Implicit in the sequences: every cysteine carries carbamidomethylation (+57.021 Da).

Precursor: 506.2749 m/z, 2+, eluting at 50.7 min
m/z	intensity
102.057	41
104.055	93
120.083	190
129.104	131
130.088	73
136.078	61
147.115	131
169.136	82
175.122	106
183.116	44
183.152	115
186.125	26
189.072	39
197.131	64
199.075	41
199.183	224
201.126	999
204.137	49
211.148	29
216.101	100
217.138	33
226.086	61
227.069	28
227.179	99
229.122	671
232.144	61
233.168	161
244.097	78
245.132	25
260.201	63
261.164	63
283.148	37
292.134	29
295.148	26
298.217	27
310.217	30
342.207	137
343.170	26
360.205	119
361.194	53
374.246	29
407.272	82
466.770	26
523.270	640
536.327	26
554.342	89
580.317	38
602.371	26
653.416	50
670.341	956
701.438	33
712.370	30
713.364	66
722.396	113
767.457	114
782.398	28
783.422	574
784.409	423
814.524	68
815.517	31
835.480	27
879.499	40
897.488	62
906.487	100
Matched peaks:
120.083,imm F
136.078,imm Y
175.122,y1
199.183,int LL-CO
201.126,a2
227.179,int LL
229.122,b2
232.144,y2
233.168,int LF-CO
261.164,int LF
292.134,int YQ
342.207,b3
360.205,y3
523.270,y4
670.341,y5
783.422,y6
Candidate: DLLFYQGR
Assignment confidence: confident, 99%
Modified residues: none | Chemical formula: C47H70N12O13 | Calculated mass: 1010.5185 Da | Mass error: +16.5 ppm | Bond coverage: 6 of 7 | Precursor neutral mass: 1010.535 Da | Residues the ladder does not order: D1-L2

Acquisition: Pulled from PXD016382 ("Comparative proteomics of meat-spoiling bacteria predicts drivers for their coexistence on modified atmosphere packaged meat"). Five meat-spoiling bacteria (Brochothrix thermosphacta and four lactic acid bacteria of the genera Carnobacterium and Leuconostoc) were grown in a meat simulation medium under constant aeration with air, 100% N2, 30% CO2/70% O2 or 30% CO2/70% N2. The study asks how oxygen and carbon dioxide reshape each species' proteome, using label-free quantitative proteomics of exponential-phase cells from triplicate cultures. Conditions of this sample: material: bacterial cells; medium: meat simulation medium; time: exponential growth phase. Digestion was done with trypsin. The instrument was Q Exactive HF-X, and the fragmentation method was HCD.